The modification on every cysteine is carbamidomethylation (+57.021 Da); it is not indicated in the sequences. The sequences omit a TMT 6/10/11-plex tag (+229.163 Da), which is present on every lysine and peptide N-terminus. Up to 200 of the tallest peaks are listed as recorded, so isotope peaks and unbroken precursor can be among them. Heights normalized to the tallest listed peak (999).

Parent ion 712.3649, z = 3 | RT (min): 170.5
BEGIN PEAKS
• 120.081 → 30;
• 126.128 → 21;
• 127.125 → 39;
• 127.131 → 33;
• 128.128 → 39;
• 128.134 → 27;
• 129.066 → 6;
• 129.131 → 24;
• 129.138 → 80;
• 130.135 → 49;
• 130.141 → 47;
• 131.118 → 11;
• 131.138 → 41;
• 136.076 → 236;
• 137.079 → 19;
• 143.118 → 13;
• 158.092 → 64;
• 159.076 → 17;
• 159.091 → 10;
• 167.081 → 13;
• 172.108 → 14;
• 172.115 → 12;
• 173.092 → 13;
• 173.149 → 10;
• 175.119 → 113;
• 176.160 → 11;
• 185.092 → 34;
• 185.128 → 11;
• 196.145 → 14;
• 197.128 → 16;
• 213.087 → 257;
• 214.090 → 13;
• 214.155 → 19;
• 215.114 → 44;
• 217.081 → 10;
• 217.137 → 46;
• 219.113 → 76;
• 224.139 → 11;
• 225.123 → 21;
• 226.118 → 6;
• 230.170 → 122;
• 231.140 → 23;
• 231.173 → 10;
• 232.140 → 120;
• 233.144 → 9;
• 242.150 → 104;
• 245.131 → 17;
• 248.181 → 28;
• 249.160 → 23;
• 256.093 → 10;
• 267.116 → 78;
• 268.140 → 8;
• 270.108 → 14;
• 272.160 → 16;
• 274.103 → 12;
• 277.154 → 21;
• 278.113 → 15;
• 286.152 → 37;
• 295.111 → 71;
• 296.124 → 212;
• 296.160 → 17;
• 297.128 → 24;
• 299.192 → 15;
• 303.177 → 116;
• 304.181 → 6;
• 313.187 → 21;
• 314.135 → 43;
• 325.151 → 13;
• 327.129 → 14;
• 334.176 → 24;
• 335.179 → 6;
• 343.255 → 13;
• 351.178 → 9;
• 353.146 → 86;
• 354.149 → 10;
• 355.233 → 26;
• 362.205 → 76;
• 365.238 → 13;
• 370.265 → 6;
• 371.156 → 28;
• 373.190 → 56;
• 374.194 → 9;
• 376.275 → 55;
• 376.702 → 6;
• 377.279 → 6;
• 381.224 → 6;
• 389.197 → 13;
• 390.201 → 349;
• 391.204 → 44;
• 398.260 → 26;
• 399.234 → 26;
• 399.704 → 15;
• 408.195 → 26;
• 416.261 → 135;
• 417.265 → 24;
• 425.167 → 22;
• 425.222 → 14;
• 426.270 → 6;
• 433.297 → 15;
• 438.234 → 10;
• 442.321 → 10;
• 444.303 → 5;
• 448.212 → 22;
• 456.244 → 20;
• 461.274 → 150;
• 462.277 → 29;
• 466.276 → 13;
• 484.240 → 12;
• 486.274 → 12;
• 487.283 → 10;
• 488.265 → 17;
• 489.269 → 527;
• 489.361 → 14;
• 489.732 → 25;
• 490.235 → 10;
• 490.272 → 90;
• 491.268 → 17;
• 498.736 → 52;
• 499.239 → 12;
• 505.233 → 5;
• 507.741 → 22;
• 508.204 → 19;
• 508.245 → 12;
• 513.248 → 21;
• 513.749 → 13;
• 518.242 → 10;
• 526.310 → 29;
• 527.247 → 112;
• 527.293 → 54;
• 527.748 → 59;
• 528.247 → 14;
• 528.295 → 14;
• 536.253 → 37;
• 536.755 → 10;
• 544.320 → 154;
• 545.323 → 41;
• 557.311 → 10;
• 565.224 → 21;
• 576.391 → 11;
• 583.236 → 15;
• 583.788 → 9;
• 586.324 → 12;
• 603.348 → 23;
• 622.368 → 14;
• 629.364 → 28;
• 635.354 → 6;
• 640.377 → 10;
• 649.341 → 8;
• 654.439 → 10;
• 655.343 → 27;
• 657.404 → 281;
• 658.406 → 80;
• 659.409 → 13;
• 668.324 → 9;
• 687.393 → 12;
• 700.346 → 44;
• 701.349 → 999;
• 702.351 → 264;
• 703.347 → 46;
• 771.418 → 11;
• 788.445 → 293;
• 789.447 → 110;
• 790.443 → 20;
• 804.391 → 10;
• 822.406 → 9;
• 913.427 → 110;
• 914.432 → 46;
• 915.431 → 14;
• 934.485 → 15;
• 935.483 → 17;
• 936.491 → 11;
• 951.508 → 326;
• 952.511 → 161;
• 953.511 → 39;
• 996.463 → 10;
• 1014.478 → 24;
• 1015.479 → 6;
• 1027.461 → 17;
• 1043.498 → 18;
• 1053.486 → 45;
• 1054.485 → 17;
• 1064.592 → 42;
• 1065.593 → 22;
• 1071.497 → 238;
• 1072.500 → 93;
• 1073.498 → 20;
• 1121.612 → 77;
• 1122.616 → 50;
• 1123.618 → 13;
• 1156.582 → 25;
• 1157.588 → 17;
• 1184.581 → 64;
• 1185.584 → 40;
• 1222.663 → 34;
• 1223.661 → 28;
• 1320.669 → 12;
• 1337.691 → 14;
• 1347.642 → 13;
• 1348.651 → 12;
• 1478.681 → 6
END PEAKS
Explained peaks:
y1 +R 175.119
y2 +G 232.140
y3 +A 303.177
y4 +L 416.261
y5 +Q 544.320
y6 +L 657.404
y7 +M 788.445
y8 +Y 951.508
y9 +L 1064.592
y10 +G 1121.612
y11 +T 1222.663
y12 +D 1337.691
b1 +C 390.201
b2 +V 489.269
b3 +P 586.324
b4 +D 701.349
b6 +PD 913.427
b7 +T 1014.478
b8 +G 1071.497
b9 +L 1184.581
b10 +Y 1347.642
b11 +M 1478.681
y1-NH3 158.092
y2-NH3 215.114
y3-NH3 286.152
y4-NH3 399.234
y5-NH3 527.293
y6-NH3 640.377
y7-NH3 771.418
y8-NH3 934.485
y12-NH3 1320.669
b7-H2O 996.463
b8-H2O 1053.486
a1 362.205
a2 461.274
a8 1043.498
a9 1156.582
int. AG 129.066
int. TG 159.076
int. PD-CO 185.092
int. LA 185.128
int. VP 197.128
int. PD 213.087
int. LQ-CO 214.155
int. DT 217.081
int. ML-CO 217.137
int. LQ 242.150
int. ML 245.131
int. LY-CO 249.160
int. DTG-H2O 256.093
int. YM-CO 267.116
int. TGL 272.160
int. DTG 274.103
int. LY 277.154
int. YM 295.111
int. PDT-H2O 296.124
int. QLA 313.187
int. PDT 314.135
int. GLY 334.176
int. LQL 355.233
int. PDTG 371.156
int. MLQ 373.190
int. LYM 408.195
int. PDPD 425.167
int. LQLA 426.270
int. PDTGL 484.240
int. MLQL 486.274
int. YMLQ 536.253
int. PDPDTG 583.236
Imm-Y 136.076
intact tag 230.170
tag reporter 126.128
tag reporter 127.125
tag reporter 127.131
tag reporter 128.128
tag reporter 128.134
tag reporter 129.131
tag reporter 129.138
tag reporter 130.135
tag reporter 130.141
tag reporter 131.138
Imm-Y M+1 137.079
int. PD M+1 214.090
intact tag M+1 231.173
y2 M+1 233.144
int. PDT-H2O M+1 297.128
y3 M+1 304.181
int. GLY M+1 335.179
int. MLQ M+1 374.194
b1 M+1 391.204
y4 M+1 417.265
a2 M+1 462.277
y5-NH3 M+1 528.295
y5 M+1 545.323
y6 M+1 658.406
y6 M+2 659.409
b4 M+1 702.351
y7 M+1 789.447
b6 M+1 914.432
b6 M+2 915.431
y8-NH3 M+1 935.483
y8-NH3 M+2 936.491
y8 M+1 952.511
y8 M+2 953.511
b7 M+1 1015.479
b8-H2O M+1 1054.485
y9 M+1 1065.593
b8 M+1 1072.500
b8 M+2 1073.498
y10 M+1 1122.616
y10 M+2 1123.618
a9 M+1 1157.588
b9 M+1 1185.584
y11 M+1 1223.661
b10 M+1 1348.651
Candidate peptides:
- CVPDPDTGLYMLQLAGR, 0.99
Modified residues: only the fixed ones | Calculated monoisotopic mass: 2134.0754 Da | Taxon: Homo sapiens | Residues whose order the peaks leave open: none

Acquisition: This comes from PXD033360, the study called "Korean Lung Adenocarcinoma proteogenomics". The sample was taken from Homo sapiens. Experimental condition: material: lung tissue; clinical group: never-smoker lung adenocarcinoma without EGFR or ALK alteration; extract: tryptic peptides, high-pH reversed-phase fraction, global proteome; fraction: 22. Digestion protease: trypsin. Instrument = Q Exactive; fragmentation = HCD.